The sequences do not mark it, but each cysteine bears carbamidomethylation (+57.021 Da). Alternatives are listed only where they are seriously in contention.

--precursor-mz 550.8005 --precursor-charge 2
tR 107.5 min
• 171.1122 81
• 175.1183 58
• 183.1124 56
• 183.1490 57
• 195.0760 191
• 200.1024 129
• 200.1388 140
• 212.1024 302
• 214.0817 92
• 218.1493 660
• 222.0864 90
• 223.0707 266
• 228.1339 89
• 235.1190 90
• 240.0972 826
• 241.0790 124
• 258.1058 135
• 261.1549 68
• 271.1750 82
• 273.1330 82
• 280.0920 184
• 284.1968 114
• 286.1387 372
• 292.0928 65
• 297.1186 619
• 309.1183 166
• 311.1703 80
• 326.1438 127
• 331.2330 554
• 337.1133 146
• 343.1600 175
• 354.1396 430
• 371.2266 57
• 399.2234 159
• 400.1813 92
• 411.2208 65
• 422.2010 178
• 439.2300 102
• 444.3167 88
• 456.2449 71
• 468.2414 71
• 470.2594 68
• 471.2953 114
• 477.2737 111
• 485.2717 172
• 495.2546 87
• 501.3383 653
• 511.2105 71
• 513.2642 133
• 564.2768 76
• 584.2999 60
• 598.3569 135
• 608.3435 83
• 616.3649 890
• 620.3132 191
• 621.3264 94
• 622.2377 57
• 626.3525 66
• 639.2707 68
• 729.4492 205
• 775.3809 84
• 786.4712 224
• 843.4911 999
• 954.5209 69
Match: EQGGLDGLLAK (high)
Modified residues: none
Matched intensity: 65%
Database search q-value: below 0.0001
Observed mass: 1099.586 Da
Annotation: 218.1493 -> y2+ | 331.2330 -> y3+ | 444.3167 -> y4+ | 501.3383 -> y5+ | 616.3649 -> y6+ | 729.4492 -> y7+ | 786.4712 -> y8+ | 843.4911 -> y9+ | 258.1058 -> b2+ | 200.1388 -> y2-H2O+ | 598.3569 -> y6-H2O+ | 954.5209 -> y10-NH3+ | 477.2737 -> y10-H2O++ | 240.0972 -> b2-H2O+ | 241.0790 -> b2-NH3+ | 297.1186 -> b3-H2O+ | 354.1396 -> b4-H2O+ | 639.2707 -> b7-H2O+ | 171.1122 -> int GL | 228.1339 -> int GGL | 284.1968 -> int GLL | 286.1387 -> int GLD | 343.1600 -> int GGLD | 399.2234 -> int LDGL

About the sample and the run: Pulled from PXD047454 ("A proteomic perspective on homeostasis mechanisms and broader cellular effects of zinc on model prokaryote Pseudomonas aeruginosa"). The sample analysed here came from Pseudomonas aeruginosa PAO1. Sample details: material: cells; medium: M9 minimal medium; time: 16 h (mid-log phase). For digestion, trypsin was used. The mass spectrometer used for acquisition was Q Exactive.